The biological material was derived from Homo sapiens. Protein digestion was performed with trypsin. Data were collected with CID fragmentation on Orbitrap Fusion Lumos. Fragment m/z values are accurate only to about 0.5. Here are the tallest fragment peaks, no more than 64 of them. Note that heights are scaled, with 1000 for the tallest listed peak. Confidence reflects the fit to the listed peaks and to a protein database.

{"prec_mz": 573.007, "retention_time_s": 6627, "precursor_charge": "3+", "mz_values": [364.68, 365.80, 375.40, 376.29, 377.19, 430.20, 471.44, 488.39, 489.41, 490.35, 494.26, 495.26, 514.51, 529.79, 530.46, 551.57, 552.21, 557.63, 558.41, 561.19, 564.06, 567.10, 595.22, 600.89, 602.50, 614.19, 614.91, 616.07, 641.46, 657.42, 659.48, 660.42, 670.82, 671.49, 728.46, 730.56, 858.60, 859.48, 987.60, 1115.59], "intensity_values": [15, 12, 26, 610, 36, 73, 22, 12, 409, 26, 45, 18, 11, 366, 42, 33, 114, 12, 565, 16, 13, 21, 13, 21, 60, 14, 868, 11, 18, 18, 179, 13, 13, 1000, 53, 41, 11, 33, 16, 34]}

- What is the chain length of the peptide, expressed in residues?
  It has 12 residues.

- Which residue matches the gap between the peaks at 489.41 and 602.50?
  Measured gap 113.09 versus residue mass 113.08: a match to leucine or isoleucine (L/I).

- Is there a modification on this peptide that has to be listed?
  Yes - a TMT 6/10/11-plex tag on the N-terminus and a TMT 6/10/11-plex tag on K12.

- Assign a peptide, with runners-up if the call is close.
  {"[TMT6plex]-EQVAAMQAGLLK[TMT6plex]": "confident, 99%"}

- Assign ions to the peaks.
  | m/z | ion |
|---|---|
| 376.29 | y1 |
| 377.19 | y1 13C |
| 471.44 | y2-H2O |
| 489.41 | y2 |
| 490.35 | y2 13C |
| 494.26 | b7++ |
| 529.79 | b8++ |
| 558.41 | a3 or b9++ |
| 602.50 | y3 |
| 614.91 | b10++ |
| 657.42 | b4 |
| 659.48 | y4 |
| 660.42 | y4 13C |
| 671.49 | b11++ |
| 728.46 | b5 |
| 730.56 | y5 |
| 858.60 | y6 |
| 859.48 | b6 |
| 1115.59 | b9 |